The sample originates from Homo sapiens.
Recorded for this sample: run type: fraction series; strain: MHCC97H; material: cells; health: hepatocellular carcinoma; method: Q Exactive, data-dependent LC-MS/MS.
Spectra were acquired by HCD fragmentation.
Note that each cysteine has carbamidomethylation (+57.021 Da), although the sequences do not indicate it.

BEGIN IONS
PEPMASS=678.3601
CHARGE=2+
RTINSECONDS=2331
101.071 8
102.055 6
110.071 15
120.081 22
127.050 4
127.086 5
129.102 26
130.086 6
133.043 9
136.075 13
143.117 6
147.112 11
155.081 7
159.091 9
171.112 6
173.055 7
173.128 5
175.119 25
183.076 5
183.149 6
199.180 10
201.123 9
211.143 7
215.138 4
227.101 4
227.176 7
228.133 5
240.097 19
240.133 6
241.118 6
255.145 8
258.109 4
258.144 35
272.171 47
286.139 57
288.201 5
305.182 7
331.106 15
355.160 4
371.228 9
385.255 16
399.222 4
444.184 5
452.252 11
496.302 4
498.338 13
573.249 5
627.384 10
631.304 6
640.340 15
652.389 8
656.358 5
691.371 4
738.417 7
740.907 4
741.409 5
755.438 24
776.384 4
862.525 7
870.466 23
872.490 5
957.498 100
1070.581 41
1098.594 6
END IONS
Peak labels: 175.119 = y1 +R, 272.171 = y2 +P, 385.255 = y3 +L, 498.338 = y4 +L, 627.384 = y5 +E, 755.438 = y6 +Q, 870.466 = y7 +D, 957.498 = y8 +S, 1070.581 = y9 +I, 173.055 = b2 +N(deam)G, 286.139 = b3 +I, 399.222 = b4 +I, 255.145 = y2-NH3, 738.417 = y6-NH3, 258.144 = a3, 371.228 = a4, 143.117 = internal-GI-CO, 171.112 = internal-GI, 173.128 = internal-IS-CO, 183.149 = internal-LP-CO, 199.180 = internal-II-CO, 201.123 = internal-IS, 211.143 = internal-LP, 227.176 = internal-II, 240.097 = internal-QE-H2O, 258.109 = internal-QE, 101.071 = imm(Q), 102.055 = imm(E)
Putative peptide: N(deam)GIISDQELLPR (0.99)
Modified residues: deamidation on N1
Elemental formula: C58H98N16O21
Calculated mass: 1354.7092 Da
Mass error: -2.7 ppm
Matched intensity: 65%
Protein: Myotubularin-related protein 10 (MTMR10, Q9NXD2)
Position in protein: 593-604
Protein's organism: Homo sapiens
Neutral mass: 1354.706 Da
Order taken from the database: N1-G2